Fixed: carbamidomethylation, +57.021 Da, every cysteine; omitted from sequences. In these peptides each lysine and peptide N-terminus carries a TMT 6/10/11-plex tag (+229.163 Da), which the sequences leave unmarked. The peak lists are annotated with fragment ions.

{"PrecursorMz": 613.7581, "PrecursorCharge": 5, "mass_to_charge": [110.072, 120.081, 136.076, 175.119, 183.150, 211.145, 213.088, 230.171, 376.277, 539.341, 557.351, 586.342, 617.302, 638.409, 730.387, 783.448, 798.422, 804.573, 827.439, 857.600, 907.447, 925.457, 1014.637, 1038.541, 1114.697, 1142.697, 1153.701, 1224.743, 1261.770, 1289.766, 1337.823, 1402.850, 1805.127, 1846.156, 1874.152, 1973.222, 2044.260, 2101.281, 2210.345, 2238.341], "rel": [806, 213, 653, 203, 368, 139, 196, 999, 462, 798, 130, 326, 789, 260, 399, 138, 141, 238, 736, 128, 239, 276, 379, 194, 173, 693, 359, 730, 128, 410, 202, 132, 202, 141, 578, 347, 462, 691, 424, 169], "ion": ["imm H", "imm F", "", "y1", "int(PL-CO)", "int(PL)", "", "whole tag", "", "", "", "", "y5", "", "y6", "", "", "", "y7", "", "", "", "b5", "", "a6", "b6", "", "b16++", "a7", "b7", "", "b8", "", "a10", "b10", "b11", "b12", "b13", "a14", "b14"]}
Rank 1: KQGLEQFINKVAGHPLAQNER
Confidence in the match: very high, 99%
Competing matches: nothing close
Molecular formula: C128[13C]12H229N36[15N]3O37
Calculated monoisotopic mass: 3063.7550 Da
Mass error: -0.3 ppm
Share of listed intensity explained: 67%
Source protein: Sorting nexin-3 (SNX3, O60493)
Protein's organism: Homo sapiens
Precursor neutral mass: 3063.754 Da
Order not fixed by the main ion series: K1-E5, N9-K10, A17-E20

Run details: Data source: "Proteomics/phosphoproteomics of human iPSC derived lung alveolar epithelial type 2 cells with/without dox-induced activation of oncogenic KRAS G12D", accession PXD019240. The sample derives from Homo sapiens. Sample conditions: strain: iPSC line with NKX2-1 GFP and SFTPC tdTomato reporters; material: iPSC-derived alveolar epithelial type 2 cells; genotype: doxycycline-inducible KRAS G12D in AAVS1; extract: whole proteome; tmt mix: doxycycline vs vehicle. Enzymatic digestion was performed using trypsin. Spectrometer: Q Exactive HF-X. Peaks come from MaxQuant's processed lists, in which most multiply charged fragments are given as 1+.